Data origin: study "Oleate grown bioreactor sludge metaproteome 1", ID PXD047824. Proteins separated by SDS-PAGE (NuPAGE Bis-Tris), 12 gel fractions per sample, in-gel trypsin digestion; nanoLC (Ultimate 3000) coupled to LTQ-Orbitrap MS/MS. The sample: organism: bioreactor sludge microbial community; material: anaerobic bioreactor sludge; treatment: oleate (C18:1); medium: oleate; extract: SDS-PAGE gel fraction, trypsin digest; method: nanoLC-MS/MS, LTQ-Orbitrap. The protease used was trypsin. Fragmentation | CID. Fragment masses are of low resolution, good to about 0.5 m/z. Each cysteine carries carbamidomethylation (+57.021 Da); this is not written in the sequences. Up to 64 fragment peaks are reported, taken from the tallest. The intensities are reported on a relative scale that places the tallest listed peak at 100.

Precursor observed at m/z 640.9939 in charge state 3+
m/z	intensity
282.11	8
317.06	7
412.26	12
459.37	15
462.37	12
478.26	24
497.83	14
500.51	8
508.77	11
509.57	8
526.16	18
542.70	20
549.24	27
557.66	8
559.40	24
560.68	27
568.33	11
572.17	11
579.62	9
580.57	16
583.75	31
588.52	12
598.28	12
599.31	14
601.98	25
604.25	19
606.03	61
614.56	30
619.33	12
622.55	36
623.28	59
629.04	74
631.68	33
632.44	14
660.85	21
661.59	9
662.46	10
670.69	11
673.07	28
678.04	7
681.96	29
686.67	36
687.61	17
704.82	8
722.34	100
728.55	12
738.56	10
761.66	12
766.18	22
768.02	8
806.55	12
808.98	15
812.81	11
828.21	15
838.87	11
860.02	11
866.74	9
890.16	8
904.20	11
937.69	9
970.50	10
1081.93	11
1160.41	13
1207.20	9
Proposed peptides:
  TTTVGVLCDGGVVLASESR (high, 90%)
Mods: only the fixed ones
Error: -1.2 ppm
Intensity explained: 26%
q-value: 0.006
Order not shown by the fragments: T3-V6, L7-G10, G11-V12, E17-R19
Identified fragments:
282.11	8	?
317.06	7	?
412.26	12	?
459.37	15	y9^2
462.37	12	?
478.26	24	y4
497.83	14	?
500.51	8	?
508.77	11	?
509.57	8	?
526.16	18	?
542.70	20	?
549.24	27	y5
557.66	8	?
559.40	24	b6
560.68	27	?
568.33	11	?
572.17	11	?
579.62	9	?
580.57	16	?
583.75	31	?
588.52	12	?
598.28	12	?
599.31	14	?
601.98	25	?
604.25	19	?
606.03	61	?
614.56	30	?
619.33	12	?
622.55	36	?
623.28	59	?
629.04	74	?
631.68	33	?
632.44	14	?
660.85	21	?
661.59	9	?
662.46	10	y6
670.69	11	?
673.07	28	?
678.04	7	b14-H2O^2
681.96	29	y13^2
686.67	36	b14^2
687.61	17	?
704.82	8	?
722.34	100	b15^2
728.55	12	?
738.56	10	?
761.66	12	?
766.18	22	b16^2
768.02	8	?
806.55	12	?
808.98	15	?
812.81	11	?
828.21	15	?
838.87	11	?
860.02	11	y17^2
866.74	9	?
890.16	8	?
904.20	11	?
937.69	9	?
970.50	10	?
1081.93	11	?
1160.41	13	b12
1207.20	9	?